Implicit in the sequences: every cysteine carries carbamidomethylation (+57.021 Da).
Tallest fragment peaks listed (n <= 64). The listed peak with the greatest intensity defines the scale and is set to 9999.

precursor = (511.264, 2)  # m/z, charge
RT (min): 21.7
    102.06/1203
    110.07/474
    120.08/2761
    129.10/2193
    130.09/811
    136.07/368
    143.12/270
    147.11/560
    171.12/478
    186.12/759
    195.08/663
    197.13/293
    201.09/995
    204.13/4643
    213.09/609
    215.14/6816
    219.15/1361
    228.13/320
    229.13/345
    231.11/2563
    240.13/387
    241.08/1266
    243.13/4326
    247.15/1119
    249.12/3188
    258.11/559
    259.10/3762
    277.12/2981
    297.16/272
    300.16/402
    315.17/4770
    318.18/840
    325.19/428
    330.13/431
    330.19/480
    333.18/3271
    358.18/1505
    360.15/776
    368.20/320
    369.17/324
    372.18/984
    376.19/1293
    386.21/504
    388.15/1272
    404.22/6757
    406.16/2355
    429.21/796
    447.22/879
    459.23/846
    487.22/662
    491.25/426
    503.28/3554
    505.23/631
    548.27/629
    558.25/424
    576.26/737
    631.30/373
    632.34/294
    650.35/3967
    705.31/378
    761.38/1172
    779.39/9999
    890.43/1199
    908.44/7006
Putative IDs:
1. IEEFVAEGK (very strong, 99%)
Matched intensity: 86%
Stretches of unproven order: none
Peak labels: 147.11 -> y1, 204.13 -> y2, 333.18 -> y3, 404.22 -> y4, 503.28 -> y5, 650.35 -> y6, 779.39 -> y7, 908.44 -> y8, 243.13 -> b2, 372.18 -> b3, 129.10 -> y1-18, 130.09 -> y1-17, 186.12 -> y2-18, 315.17 -> y3-18, 386.21 -> y4-18, 632.34 -> y6-18, 761.38 -> y7-18, 890.43 -> y8-18, 215.14 -> a2, 201.09 -> int. AE, 219.15 -> int. FV-28, 241.08 -> int. EE-18, 247.15 -> int. FV, 249.12 -> int. EF-28, 258.11 -> int. AEG, 259.10 -> int. EE, 277.12 -> int. EF, 318.18 -> int. FVA, 358.18 -> int. EFV-18, 376.19 -> int. EFV, 388.15 -> int. EEF-18, 406.16 -> int. EEF, 447.22 -> int. EFVA, 505.23 -> int. EEFV, 102.06 -> imm. E, 120.08 -> imm. F

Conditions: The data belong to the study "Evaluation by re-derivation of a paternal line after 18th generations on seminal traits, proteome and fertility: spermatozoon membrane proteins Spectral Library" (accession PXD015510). The sample material stems from Oryctolagus cuniculus cuniculus. Recorded for this sample: strain: paternal line R; material: spermatozoa. Proteins were proteolysed with trypsin. MS/MS acquired on TripleTOF 5600.